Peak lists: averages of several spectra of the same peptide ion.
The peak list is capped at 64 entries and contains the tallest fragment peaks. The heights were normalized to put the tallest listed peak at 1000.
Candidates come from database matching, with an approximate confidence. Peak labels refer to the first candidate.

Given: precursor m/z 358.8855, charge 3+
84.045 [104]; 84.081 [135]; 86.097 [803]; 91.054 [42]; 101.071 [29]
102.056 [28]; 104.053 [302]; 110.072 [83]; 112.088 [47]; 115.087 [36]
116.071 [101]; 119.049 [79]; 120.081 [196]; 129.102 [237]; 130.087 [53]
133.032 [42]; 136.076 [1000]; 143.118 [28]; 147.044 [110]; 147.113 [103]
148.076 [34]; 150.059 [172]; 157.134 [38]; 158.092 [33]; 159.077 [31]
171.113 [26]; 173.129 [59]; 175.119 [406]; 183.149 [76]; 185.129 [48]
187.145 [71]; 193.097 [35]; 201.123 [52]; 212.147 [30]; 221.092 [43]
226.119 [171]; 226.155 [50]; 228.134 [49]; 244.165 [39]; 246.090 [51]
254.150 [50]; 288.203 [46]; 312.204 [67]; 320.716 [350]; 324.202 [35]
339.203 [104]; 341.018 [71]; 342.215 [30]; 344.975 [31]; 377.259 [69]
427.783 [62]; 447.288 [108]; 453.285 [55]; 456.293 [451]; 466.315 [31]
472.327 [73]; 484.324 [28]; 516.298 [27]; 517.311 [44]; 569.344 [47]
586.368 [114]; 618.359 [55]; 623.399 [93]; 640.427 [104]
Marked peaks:
175.119 → y1 +R
640.427 → y5
320.716 → y5(2+)
377.259 → y6(2+) +L
427.783 → y7(2+) +T
456.293 → y8(2+) +G
221.092 → b2 +YG
158.092 → y1-NH3
623.399 → y5-NH3
312.204 → y5-NH3(2+)
447.288 → y8-H2O(2+)
193.097 → a2
159.077 → int GT
466.315 → int PLVR
86.097 → immonium L/I
112.088 → immonium R-NH3
136.076 → immonium Y
Assignment: YGTLPLVRR (very high)
Chemical formula: C49H83N15O12; Monoisotopic mass: 1073.6346 Da; Source protein: Glycogen synthase (glgA, P0A6U8); Protein positions: 389-397; Residues the ladder does not order: P5-R8

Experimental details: Sample origin: Escherichia coli. Fragmentation technique: HCD.